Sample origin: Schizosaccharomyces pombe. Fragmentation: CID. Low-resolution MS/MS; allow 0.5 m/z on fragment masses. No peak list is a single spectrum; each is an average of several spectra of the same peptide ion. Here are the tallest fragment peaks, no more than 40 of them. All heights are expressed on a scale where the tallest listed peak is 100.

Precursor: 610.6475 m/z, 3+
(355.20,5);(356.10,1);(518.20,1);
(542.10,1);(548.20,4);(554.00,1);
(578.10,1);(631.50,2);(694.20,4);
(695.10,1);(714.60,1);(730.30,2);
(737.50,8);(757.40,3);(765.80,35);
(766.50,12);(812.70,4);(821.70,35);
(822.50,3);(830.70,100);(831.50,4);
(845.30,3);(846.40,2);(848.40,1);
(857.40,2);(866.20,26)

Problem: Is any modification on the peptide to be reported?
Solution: No reportable modification.

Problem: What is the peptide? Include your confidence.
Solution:
- VAEGSYQHIDVLELEK - 0.99

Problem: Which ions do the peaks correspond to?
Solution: 830.70 -> y(14)++, 765.80 -> y(13)++, 866.20 -> y(15)++, 737.50 -> y(12)++, 845.30 -> y(7)+

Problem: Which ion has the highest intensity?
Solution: The signal at m/z 830.70 corresponds to y(14)++, namely the last 14 residues (EGSYQHIDVLELEK), charge 2+.